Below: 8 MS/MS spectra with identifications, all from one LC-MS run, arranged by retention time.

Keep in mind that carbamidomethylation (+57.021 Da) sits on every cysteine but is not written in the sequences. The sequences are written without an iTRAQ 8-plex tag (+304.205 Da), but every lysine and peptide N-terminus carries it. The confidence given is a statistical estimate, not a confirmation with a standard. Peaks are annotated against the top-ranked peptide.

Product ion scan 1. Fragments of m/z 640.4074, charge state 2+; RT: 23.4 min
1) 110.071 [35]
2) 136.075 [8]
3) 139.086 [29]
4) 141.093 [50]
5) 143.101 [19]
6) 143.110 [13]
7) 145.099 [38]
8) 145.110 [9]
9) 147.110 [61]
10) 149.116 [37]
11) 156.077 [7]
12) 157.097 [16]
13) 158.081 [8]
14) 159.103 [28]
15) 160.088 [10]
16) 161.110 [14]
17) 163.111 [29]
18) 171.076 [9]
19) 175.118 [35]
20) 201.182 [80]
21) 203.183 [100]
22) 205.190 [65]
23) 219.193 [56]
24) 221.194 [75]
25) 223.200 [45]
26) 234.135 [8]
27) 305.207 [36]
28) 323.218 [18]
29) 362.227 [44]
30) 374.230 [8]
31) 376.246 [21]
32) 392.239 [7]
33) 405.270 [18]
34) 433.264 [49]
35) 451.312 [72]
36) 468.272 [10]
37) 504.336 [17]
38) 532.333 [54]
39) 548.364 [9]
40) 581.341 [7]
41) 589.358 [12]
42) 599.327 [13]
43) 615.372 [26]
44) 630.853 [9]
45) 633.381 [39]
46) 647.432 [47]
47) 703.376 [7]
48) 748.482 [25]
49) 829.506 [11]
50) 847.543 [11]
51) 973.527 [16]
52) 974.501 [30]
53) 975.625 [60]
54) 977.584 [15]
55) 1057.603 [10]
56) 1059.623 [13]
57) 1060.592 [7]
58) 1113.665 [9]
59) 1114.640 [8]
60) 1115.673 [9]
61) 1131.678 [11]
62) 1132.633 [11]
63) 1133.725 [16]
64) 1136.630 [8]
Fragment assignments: y1 (451.31); y3 (647.43); y4 (748.48); y5 (847.54); b1 (362.23); b2 (433.26); b3 (532.33); b4 (633.38); b6 (829.51); b4-H2O (615.37); a2 (405.27); a3 (504.34); whole tag (305.21)
Possible identities: {"GAVTPVK": "strong, 90%"}
Elemental formula: C44[13C]14H102N14[15N]2O15
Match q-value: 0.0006

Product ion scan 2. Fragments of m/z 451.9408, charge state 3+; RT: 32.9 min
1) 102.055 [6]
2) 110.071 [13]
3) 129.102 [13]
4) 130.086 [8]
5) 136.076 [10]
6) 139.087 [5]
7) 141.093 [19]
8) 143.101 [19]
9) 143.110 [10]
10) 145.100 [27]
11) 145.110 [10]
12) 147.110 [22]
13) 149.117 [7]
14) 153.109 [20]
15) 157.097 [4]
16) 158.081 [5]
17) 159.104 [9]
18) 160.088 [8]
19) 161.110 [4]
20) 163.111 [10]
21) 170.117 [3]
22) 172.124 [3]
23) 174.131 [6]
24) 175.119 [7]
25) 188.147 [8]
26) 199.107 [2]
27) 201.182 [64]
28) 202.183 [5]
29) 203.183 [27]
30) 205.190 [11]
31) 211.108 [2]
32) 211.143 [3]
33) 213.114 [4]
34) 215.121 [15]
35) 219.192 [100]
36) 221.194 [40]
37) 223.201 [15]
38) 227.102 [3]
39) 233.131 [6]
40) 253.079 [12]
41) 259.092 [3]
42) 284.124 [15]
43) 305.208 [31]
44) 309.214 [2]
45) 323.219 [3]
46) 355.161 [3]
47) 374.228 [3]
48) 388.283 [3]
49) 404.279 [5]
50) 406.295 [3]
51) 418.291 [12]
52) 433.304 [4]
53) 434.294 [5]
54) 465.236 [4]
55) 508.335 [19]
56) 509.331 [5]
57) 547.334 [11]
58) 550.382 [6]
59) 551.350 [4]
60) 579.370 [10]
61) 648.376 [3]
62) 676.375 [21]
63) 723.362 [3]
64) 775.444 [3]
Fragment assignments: y2 (508.34); y3 (579.37); b1 (418.29); b2 (547.33); b3 (676.38); b4 (775.44); y1-H2O (433.30); a3 (648.38); imm(E) (102.06); whole tag (305.21)
Possible identities: {"LEEVAGK": "strong, 90%"}
Elemental formula: C46[13C]14H104N14[15N]2O18
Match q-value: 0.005

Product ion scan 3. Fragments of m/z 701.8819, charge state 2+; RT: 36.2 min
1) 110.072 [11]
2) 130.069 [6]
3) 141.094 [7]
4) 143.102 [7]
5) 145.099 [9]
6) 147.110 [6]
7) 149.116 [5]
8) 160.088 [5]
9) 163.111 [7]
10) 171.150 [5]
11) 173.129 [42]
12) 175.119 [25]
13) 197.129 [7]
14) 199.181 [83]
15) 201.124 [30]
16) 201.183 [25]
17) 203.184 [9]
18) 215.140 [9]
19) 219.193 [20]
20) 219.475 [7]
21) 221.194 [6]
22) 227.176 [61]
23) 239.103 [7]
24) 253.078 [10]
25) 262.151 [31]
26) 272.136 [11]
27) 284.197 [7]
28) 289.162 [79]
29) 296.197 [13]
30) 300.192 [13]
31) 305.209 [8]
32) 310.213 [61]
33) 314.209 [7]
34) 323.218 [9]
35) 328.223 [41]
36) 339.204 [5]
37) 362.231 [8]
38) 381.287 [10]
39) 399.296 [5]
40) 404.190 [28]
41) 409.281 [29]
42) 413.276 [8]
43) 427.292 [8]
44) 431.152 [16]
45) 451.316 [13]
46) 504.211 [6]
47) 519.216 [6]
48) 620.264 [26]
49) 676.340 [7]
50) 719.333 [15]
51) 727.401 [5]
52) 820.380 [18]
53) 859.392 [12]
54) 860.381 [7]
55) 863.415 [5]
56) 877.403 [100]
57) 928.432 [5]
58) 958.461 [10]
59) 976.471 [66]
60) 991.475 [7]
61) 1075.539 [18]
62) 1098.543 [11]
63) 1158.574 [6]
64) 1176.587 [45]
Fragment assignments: y1 (175.12); y2 (262.15); y5 (676.34); y7 (928.43); b1 (362.23); b4 (727.40); imm(H) (110.07)
Possible identities: {"GIHDLWDSR": "strong, 90%"}
Elemental formula: C55[13C]7H95N18[15N]O18
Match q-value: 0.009
Protein's organism: Penaeus vannamei

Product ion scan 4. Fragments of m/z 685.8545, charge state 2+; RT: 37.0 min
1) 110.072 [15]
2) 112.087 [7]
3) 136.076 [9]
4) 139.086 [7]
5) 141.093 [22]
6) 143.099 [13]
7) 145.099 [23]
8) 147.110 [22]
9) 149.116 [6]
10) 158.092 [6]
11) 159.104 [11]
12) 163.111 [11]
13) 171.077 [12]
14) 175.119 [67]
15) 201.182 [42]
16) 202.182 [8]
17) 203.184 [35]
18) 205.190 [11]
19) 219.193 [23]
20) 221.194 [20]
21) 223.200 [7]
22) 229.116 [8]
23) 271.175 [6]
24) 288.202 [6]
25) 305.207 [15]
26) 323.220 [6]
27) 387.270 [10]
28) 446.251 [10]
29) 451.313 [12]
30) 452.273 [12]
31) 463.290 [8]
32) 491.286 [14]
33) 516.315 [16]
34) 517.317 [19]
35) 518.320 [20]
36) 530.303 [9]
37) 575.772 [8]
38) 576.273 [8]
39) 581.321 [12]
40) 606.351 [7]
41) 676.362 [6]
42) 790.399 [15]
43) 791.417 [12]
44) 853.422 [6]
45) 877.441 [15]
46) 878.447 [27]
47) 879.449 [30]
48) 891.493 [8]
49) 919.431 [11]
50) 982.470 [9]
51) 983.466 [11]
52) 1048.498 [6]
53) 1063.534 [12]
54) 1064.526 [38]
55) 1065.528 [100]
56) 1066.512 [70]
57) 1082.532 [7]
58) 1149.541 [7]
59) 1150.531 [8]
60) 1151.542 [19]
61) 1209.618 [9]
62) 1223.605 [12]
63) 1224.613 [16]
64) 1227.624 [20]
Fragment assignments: y1 (175.12); y2 (288.20); y4 (530.30); y7 (919.43); b1 (452.27); b2 (581.32); y1-NH3 (158.09); y2-NH3 (271.18); imm(R-NH3) (112.09)
Possible identities: {"FEMEQNLR": "strong, 90%"}
Elemental formula: C52[13C]7H95N16[15N]O18S
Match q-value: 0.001
Protein's organism: Homo sapiens

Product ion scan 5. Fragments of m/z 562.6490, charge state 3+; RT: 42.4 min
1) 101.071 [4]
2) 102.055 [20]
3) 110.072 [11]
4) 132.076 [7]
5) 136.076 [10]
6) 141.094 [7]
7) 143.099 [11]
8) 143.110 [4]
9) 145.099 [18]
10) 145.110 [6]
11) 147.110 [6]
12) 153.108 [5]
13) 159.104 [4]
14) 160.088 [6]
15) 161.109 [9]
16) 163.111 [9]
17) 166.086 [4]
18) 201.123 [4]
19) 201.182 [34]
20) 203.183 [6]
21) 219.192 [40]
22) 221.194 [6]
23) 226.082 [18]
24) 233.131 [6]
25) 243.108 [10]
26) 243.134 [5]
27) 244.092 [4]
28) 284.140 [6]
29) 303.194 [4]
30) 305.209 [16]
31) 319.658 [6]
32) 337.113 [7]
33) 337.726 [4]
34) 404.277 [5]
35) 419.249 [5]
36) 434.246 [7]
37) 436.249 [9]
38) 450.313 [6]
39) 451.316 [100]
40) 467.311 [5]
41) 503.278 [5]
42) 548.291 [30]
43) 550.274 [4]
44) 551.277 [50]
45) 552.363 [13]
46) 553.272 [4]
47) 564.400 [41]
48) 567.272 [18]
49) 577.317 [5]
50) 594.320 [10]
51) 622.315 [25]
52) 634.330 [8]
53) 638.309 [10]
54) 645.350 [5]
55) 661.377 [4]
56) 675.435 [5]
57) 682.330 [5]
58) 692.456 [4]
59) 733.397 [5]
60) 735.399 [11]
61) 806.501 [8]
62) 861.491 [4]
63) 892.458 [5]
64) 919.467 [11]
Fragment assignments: y1 (451.32); y2 (564.40); y3 (692.46); y4 (806.50); b2 (567.27); b3 (638.31); y3-NH3 (675.44); b2-CH4SO (503.28); imm(Q) (101.07); imm(E) (102.06); whole tag (305.21)
Possible identities: {"M[+15.9949]DALENQLK": "very strong, 99%"}
Elemental formula: C58[13C]14H124N18[15N]2O23S
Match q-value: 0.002

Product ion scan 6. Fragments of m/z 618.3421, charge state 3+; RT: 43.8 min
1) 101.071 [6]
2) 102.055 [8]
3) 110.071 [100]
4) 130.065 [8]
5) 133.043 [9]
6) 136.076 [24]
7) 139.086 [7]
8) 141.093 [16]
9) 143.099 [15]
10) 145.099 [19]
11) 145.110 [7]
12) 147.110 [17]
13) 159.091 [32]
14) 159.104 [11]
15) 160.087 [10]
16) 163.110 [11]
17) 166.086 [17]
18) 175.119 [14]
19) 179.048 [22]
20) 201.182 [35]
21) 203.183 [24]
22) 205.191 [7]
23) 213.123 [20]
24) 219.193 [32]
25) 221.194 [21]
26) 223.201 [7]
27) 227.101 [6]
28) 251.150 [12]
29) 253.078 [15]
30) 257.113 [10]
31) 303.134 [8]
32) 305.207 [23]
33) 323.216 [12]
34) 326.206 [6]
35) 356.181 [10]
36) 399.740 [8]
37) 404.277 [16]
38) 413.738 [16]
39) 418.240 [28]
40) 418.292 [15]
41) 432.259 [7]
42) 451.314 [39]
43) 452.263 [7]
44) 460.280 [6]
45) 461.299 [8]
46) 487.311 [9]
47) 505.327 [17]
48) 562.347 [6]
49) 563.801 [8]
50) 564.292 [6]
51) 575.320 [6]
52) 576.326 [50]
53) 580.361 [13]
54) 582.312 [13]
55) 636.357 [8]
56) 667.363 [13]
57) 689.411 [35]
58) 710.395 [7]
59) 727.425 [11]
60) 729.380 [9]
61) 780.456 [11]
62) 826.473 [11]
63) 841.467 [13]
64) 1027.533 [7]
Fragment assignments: y1 (451.31); y2 (580.36); y3 (727.43); y4 (841.47); y5 (1027.53); b1 (404.28); b2 (461.30); b3 (576.33); b4 (689.41); b5 (826.47); b5++ (413.74); b7++ (563.80); y2-H2O (562.35); y3-NH3 (710.40); imm(E) (102.06); imm(H) (110.07); imm(W) (159.09)
Possible identities: {"VGDLHWNFEK": "very strong, 99%"}
Elemental formula: C72[13C]14H129N21[15N]2O22
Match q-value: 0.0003
Protein's organism: Penaeus vannamei

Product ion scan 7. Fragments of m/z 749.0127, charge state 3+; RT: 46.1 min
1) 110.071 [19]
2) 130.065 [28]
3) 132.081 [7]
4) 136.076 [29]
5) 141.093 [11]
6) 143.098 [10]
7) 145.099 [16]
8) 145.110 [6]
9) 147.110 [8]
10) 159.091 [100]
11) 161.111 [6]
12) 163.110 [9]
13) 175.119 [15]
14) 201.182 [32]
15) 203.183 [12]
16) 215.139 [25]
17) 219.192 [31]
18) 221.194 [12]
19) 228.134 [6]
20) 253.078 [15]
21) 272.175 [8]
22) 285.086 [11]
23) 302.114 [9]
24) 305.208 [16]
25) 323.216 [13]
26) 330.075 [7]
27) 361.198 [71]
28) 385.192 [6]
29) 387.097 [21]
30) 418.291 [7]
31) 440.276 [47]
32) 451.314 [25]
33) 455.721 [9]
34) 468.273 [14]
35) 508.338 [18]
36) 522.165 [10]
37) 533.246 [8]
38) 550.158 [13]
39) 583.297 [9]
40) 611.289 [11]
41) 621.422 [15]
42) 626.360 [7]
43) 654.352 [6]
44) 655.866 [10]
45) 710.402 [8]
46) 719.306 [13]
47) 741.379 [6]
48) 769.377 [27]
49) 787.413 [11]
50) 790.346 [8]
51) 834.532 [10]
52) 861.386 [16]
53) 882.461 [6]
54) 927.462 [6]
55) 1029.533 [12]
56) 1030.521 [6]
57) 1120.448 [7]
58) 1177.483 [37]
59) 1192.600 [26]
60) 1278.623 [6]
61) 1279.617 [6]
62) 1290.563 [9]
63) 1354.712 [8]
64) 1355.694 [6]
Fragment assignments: y1 (175.12); y2 (361.20); y4 (533.25); y6 (719.31); y7 (790.35); y8 (861.39); y11 (1120.45); y12 (1177.48); y13 (1290.56); b3 (769.38); a3 (741.38); internal LGG (228.13); imm(Y) (136.08); imm(W) (159.09)
Possible identities: {"WDYWLGGSDAAGEGDWR": "very strong, 98%"}
Elemental formula: C95[13C]7H137N26[15N]O31
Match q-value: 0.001
Protein's organism: Penaeus vannamei

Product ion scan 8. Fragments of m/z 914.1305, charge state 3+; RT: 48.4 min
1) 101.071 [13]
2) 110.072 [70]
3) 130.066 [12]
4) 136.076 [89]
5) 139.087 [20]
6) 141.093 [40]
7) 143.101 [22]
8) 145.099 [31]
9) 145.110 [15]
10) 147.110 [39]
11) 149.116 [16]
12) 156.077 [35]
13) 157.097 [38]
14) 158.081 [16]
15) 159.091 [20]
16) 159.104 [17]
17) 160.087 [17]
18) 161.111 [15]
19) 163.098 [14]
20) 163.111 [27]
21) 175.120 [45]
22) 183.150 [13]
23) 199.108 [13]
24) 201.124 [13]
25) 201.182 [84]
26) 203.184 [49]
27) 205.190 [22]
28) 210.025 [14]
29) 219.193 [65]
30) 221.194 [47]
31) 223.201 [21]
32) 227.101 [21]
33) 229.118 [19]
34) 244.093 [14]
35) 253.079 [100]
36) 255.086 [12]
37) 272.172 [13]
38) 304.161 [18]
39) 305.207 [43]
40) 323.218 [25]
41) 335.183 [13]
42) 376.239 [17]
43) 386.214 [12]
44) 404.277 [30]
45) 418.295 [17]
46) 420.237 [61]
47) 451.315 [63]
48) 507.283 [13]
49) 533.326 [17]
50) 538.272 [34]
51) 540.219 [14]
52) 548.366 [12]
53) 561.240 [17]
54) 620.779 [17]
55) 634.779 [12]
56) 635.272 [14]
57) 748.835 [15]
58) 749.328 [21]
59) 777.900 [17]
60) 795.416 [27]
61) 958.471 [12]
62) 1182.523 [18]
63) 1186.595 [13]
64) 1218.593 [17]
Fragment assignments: y1 (175.12); y2 (304.16); y4 (538.27); y9++ (777.90); b1 (420.24); b2 (533.33); b4 (795.42); b5 (958.47); b7 (1186.60); imm(H) (110.07); imm(Y) (136.08)
Possible identities: {"DIFDYIDYEYKEPHER": "very strong, 99%"}
Elemental formula: C112[13C]14H182N28[15N]2O38
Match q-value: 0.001
Protein's organism: Penaeus vannamei

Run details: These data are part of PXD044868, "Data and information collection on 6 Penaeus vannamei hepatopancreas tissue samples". The sample originates from Penaeus vannamei. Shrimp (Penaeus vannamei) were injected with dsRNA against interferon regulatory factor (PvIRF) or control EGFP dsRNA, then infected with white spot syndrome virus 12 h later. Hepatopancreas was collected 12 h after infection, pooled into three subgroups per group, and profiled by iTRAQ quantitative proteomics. Conditions of this sample: material: hepatopancreas; treatment: white spot syndrome virus infection; time: 12 h post infection. For digestion, trypsin was used. Instrument = Q Exactive HF.